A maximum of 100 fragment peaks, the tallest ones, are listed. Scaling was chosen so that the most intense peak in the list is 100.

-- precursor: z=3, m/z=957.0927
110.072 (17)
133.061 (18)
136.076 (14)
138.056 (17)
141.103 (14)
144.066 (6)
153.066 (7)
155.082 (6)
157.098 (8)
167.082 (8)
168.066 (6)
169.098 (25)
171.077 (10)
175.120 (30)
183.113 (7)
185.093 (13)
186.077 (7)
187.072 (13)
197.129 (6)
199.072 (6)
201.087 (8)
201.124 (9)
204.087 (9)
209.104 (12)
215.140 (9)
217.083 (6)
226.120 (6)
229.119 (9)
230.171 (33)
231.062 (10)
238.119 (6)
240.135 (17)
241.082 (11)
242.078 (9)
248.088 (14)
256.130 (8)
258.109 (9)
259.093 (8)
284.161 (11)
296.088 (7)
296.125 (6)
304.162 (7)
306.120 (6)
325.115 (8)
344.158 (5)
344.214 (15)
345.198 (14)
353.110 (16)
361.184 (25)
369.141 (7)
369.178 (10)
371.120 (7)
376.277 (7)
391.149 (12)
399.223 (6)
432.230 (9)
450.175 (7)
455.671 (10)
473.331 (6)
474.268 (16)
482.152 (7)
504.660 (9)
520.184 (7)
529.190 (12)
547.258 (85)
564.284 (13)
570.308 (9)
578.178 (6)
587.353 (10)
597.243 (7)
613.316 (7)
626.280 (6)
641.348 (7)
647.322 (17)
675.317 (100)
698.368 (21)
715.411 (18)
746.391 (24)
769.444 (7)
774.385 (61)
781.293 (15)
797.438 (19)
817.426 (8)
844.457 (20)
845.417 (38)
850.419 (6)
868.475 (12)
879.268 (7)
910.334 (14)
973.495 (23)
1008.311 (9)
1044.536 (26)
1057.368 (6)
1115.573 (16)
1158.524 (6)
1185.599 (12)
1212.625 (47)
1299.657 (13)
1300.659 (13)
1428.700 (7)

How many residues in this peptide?
Residue count: 24.

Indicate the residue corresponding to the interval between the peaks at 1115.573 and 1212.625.
Gap 97.052: proline (P), residue mass 97.053.

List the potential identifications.
[TMT6plex]-DSDQVAQS[Phospho]DGEESPAAEEQLLGER
Confidence: 90%
Other contenders: [TMT6plex]-DSDQVAQSDGEES[Phospho]PAAEEQLLGER, 5%

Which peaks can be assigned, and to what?
675.32: b4; 547.26: b3; 774.39: b5; 1212.63: y11; 845.42: b6; 230.17: intact tag; 175.12: y1; 1044.54: y9; 361.18: y3; 169.10: internal PA; 746.39: a5; 844.46: y7; 715.41: y6; 647.32: a4; 240.14: internal PAA; 474.27: y4; 1115.57: y10; 345.20: b1; 141.10: internal PA-28; 1300.66: y12 iso1; 187.07: internal GE; 185.09: internal SP; 1299.66: y12; 241.08: internal EE-18; 587.35: y5; 369.18: internal PAAE; 258.11: internal EQ; 432.23: b2; 157.10: internal SP-28; 167.08: internal SP-18; 201.09: internal AE; 256.13: internal SPA; 817.43: a6; 259.09: internal EE; 304.16: y2; 1428.70: y13; 199.07: internal ES-18; 217.08: internal ES; 626.28: internal PAAEEQ; 238.12: internal SPA-18; 344.16: y3-17

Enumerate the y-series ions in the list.
y1, y2, y3, y4, y5, y6, y7, y9, y10, y11, y12 and y13.

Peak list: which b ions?
b1, b2, b3, b4, b5 and b6.

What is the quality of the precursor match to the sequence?
Expected m/z 957.0907; deviation +2.1 ppm.

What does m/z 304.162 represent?
For m/z 304.162, the assignment is y2: the last 2 residues (ER), charge 1+.